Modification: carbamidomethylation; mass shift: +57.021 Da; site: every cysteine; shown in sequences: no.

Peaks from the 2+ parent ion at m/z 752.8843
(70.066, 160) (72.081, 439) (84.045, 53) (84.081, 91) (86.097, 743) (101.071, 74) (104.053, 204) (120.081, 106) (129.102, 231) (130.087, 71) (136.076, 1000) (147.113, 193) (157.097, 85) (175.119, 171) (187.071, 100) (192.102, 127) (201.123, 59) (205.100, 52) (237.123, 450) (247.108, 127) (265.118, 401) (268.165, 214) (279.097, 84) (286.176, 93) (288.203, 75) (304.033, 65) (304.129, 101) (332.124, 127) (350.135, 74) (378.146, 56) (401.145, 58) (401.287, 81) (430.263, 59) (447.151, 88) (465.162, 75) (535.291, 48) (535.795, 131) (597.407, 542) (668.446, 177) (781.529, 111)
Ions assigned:
m/z 175.12: y1
m/z 288.20: y2
m/z 401.29: y3
m/z 597.41: y5
m/z 668.45: y6
m/z 781.53: y7
m/z 187.07: b2
m/z 350.14: b3
m/z 465.16: b4
m/z 332.12: b3-H2O
m/z 447.15: b4-H2O
m/z 201.12: int SL
m/z 268.17: int APV
m/z 279.10: int YD
m/z 70.07: immonium P
m/z 72.08: immonium V
m/z 84.05: immonium E-H2O
m/z 86.10: immonium L/I
m/z 136.08: immonium Y
Plausible peptides:
1) EGYDDGSLAPVLLR - 0.99
Modifications: none
Elemental formula: C66H105N17O23
Monoisotopic mass: 1503.7569 Da
Precursor error: -1.9 ppm
Share of listed intensity explained: 61%
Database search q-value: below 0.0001
Source protein: Cytochrome c peroxidase, mitochondrial (CCP1, Q6URB0)
Residues: 121-134
Taxon: Cryptococcus neoformans

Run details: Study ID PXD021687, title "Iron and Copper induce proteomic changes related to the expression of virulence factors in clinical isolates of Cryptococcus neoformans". Organism(s): Cryptococcus neoformans VNI. Sample conditions: strain: clinical isolate 2807 (VNI); material: cytoplasmic protein extract of yeast cells; medium: minimal medium. Proteins were cut into peptides with trypsin. MS used: Q Exactive HF.